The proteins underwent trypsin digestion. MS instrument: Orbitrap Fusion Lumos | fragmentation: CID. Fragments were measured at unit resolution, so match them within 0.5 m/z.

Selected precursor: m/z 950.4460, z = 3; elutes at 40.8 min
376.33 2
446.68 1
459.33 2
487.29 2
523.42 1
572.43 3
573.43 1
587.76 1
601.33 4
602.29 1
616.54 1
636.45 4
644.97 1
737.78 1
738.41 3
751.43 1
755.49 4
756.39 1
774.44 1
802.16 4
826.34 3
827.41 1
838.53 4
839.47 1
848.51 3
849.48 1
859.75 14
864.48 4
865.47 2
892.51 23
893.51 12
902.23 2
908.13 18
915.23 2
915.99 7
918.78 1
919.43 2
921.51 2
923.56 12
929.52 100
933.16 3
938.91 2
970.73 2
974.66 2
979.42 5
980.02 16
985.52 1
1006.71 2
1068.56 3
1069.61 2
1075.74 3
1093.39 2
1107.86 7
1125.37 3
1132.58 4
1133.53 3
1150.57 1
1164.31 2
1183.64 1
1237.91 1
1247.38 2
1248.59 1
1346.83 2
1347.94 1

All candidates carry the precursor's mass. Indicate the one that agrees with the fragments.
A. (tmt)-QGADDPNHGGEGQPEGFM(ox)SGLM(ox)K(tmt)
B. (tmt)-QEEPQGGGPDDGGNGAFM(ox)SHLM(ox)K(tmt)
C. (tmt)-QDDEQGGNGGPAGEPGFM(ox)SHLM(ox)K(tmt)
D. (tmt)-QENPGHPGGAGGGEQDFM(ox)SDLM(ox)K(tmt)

D. The matched b and y ions number 11 for A, 11 for B, 8 for C and 27 for D.

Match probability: 99%
Fragment assignments:
b6+: 892.51
b16++: 859.75
b6+ 13C: 893.51
y17++: 979.42
b3+: 601.33
y7+: 1132.58
a6+: 864.48
b5+: 755.49
y3+: 636.45
b15++: 802.16
b17++: 933.16
y7+ 13C: 1133.53
b18++: 1006.71
b2+: 487.29
b3+ 13C: 602.29
b5+ 13C: 756.39